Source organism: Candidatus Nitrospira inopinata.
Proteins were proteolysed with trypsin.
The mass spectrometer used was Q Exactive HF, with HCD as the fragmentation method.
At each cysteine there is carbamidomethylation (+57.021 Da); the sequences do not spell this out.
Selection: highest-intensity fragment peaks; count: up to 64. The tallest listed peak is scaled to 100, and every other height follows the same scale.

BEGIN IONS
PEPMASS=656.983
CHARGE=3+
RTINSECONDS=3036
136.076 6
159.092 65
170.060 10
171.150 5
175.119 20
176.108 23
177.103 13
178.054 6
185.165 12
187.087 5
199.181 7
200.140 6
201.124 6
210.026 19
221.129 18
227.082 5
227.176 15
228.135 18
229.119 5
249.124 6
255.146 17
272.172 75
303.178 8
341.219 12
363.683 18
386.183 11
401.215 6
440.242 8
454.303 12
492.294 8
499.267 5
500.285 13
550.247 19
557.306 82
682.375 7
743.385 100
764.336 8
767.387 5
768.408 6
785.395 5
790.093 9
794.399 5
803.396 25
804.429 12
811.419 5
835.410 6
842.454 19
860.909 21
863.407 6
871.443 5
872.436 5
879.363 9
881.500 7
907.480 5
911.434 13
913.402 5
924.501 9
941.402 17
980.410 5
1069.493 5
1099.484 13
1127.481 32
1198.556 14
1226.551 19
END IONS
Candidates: {"FTN[Deamidated]EREYWVWGVEPR": "confident"}
PTMs: deamidation on N3
Molecular formula: C92H125N23O26
Bond coverage: 11 of 14
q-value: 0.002
Protein match: Putative Iron(III) dicitrate transport protein FecA (NITINOP_1884, A0A0S4KUJ1)
Stretches of unproven order: E4-Y7
Fragment assignments:
| m/z | ion |
|---|---|
| 136.08 | Y immonium |
| 159.09 | W immonium |
| 175.12 | y1 |
| 201.12 | internal VE-CO |
| 221.13 | a2 |
| 229.12 | internal VE |
| 249.12 | b2 |
| 255.15 | y2-NH3 |
| 272.17 | y2 |
| 363.68 | y6-NH3++ |
| 401.22 | y3 |
| 500.29 | y4 |
| 557.31 | y5 |
| 743.39 | y6 |
| 803.40 | y12++ |
| 842.45 | y7 |
| 860.91 | y13++ |
| 911.43 | y14++ |
| 913.40 | a7 |
| 941.40 | b7 |
| 1099.48 | a8 |
| 1127.48 | b8 |
| 1198.56 | a9 |
| 1226.55 | b9 |